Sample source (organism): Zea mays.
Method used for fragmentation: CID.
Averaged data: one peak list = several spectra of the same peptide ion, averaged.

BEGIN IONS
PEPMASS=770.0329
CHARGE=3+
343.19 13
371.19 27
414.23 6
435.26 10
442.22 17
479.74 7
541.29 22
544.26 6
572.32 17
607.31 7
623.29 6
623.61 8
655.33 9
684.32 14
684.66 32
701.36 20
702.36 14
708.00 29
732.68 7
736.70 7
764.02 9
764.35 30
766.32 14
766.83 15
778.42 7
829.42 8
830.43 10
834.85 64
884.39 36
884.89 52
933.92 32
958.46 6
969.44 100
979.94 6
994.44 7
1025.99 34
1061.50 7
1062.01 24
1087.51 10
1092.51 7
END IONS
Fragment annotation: 435.26 [y3 +IFR], 572.32 [y4 +H], 701.36 [y5 +E], 829.42 [y6 +Q], 958.46 [y7 +E], 479.74 [y7++], 1087.51 [y8 +E], 544.26 [y8++], 766.32 [y12++], 834.85 [y13++ +H], 884.39 [y14++ +V], 933.92 [y15++ +V], 969.44 [y16++ +A], 1025.99 [y17++ +I], 1061.50 [y18++ +A], 708.00 [y18+++], 371.19 [b4], 442.22 [b5 +A], 541.29 [b6 +V], 1092.51 [b11], 684.32 [y5-NH3], 343.19 [a4], 414.23 [a5], 764.02 [precursor-H2O+++], 764.35 [precursor-NH3+++], 702.36 [y5 isotope], 766.83 [y12++ isotope], 884.89 [y14++ isotope]
Suggested sequence: DAAIAVVHEADEEEQEHIFR
Confidence in the match: firm
Other contenders: nothing close
Modifications: none; Calculated mass: 2307.0768 Da; Bond coverage: 14 of 19